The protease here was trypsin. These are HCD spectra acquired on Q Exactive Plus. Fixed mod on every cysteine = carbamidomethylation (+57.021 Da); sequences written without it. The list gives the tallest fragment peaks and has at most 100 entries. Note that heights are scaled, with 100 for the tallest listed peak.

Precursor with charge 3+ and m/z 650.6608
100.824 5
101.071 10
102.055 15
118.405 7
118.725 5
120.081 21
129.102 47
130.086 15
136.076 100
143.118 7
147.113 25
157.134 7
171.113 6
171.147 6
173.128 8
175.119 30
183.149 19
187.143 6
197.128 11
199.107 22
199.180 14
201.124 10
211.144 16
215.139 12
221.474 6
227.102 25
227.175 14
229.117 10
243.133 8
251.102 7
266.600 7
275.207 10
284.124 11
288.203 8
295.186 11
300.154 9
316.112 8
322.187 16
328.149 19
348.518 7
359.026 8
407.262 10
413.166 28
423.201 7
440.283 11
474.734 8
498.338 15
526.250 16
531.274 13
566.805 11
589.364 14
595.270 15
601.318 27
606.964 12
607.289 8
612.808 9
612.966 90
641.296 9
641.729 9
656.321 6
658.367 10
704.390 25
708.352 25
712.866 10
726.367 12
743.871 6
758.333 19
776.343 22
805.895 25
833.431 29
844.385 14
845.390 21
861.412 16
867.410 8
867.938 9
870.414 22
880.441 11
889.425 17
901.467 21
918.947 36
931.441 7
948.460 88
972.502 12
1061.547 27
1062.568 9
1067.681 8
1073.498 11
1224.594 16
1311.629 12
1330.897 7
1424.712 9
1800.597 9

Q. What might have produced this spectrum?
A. IPEGELSYIDEDNSLKK
Match confidence: 0.99

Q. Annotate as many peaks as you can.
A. 102.055 (imm(E)), 129.102 (y1-H2O), 130.086 (y1-NH3), 136.076 (imm(Y)), 147.113 (y1), 173.128 (int LS-CO), 183.149 (a2), 199.107 (int PE-CO), 201.124 (int LS), 211.144 (b2), 215.139 (int EL-CO), 227.102 (int PE), 229.117 (int ID), 243.133 (int EL), 251.102 (int SY), 275.207 (y2), 284.124 (int PEG), 295.186 (y5 2+), 300.154 (int GEL), 316.112 (int EGE), 413.166 (int PEGE), 474.734 (y8 2+), 526.250 (b5), 531.274 (y9 2+), 589.364 (y5), 612.808 (y10 2+), 612.966 (y16 3+), 656.321 (y11 2+), 704.390 (y6), 708.352 (b7-H2O), 712.866 (y12 2+), 726.367 (b7), 805.895 (y14 2+), 833.431 (y7), 861.412 (y15-H2O 2+), 870.414 (y15 2+), 889.425 (b8), 918.947 (y16 2+), 931.441 (y8-NH3), 948.460 (y8), 1061.547 (y9), 1224.594 (y10), 1311.629 (y11), 1424.712 (y12)